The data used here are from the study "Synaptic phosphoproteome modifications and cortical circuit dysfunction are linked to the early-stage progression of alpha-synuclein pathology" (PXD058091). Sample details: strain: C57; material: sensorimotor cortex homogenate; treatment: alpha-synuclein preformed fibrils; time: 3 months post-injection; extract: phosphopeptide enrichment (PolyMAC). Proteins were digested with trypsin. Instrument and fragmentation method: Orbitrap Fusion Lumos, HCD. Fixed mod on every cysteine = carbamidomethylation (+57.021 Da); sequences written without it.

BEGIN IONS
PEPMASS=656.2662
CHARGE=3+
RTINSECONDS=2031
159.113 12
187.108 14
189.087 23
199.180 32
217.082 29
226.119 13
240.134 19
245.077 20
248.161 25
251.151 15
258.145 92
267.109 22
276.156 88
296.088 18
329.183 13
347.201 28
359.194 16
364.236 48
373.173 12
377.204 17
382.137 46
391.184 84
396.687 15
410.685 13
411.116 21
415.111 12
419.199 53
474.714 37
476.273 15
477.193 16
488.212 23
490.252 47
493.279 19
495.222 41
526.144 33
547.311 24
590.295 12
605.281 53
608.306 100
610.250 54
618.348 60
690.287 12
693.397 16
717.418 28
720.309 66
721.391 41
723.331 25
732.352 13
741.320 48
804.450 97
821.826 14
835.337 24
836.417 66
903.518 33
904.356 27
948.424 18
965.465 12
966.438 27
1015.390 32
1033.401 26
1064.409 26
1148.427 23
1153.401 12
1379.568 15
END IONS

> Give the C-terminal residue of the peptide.
K, lysine.

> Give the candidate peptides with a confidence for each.
LLHEDLDES[+79.9663]DDDVDEK
Confidence: 99%

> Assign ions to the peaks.
a2 at 199.18, int ED-CO at 217.08, int ED at 245.08, int LH at 251.15, y2-H2O at 258.15, int HE at 267.11, y2 at 276.16, b3 at 364.24, y3-H2O at 373.17, int HED at 382.14, y3 at 391.18, y4 at 490.25, b4 at 493.28, int LHED at 495.22, b5-H2O at 590.30, y5 at 605.28, b5 at 608.31, b12-H3PO4(2+) at 690.29, a6 at 693.40, y6 at 720.31, b6 at 721.39, y14-H3PO4(2+) at 821.83, y7 at 835.34, b7 at 836.42, y8-H3PO4 at 904.36, b8 at 965.47, y9-H3PO4 at 1033.40, y10-H3PO4 at 1148.43, b12-H3PO4 at 1379.57

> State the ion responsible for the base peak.
m/z 608.306 is labelled b5, which refers to the first 5 residues (LLHED), charge 1+.

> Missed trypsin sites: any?
None were missed.